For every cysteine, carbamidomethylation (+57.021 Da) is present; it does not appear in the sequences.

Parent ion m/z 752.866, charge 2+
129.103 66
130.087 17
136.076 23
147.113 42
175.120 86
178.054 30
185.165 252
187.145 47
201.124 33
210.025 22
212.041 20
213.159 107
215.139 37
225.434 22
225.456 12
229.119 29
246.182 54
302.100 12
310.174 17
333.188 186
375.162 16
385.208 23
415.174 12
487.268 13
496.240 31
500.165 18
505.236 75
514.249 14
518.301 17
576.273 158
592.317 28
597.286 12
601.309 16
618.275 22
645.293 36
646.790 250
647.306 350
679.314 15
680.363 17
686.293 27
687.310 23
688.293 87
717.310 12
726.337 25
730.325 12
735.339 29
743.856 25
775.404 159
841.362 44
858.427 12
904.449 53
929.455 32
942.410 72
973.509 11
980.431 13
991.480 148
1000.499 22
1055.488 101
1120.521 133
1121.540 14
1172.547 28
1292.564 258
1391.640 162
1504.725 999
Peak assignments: 175.120 (y1) | 185.165 (a2) | 213.159 (b2) | 302.100 (internal-GDE) | 333.188 (y3) | 385.208 (b4) | 496.240 (y10^2+) | 505.236 (y5) | 514.249 (b5) | 576.273 (y6) | 618.275 (y12^2+) | 646.790 (y13^2+) | 647.306 (y7) | 687.310 (y14-18^2+) | 730.325 (b7) | 743.856 (parent-18^2+) | 775.404 (y8) | 858.427 (b8) | 904.449 (y9) | 929.455 (b9) | 991.480 (y10) | 1000.499 (b10) | 1120.521 (y11) | 1172.547 (b12) | 1292.564 (y13) | 1391.640 (y14) | 1504.725 (parent)
Peptide call: LVGDESEKAAGDASR (0.99)
Elemental formula: C60H101N19O26
Theoretical neutral mass: 1503.7165 Da
Matched intensity: 77%
Protein: 1,3-beta-glucan synthase component FKS1 (FKS1, P38631)
Position in protein: 1540-1554
Taxon: Saccharomyces cerevisiae
Residues whose order the peaks leave open: G11-D12, A13-S14

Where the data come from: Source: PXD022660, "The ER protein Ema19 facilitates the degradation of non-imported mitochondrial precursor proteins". Species in the dataset: Chlamydomonas reinhardtii and Saccharomyces cerevisiae. Recorded for this sample: material: cell lysate; medium: full medium with 2% glucose; extract: GFP-Trap co-immunoprecipitation, on-bead tryptic digest. The proteins had been digested by trypsin. MS/MS acquired on Q Exactive HF. Multiply charged fragments may be listed at their singly charged m/z, since the data were charge-deconvoluted.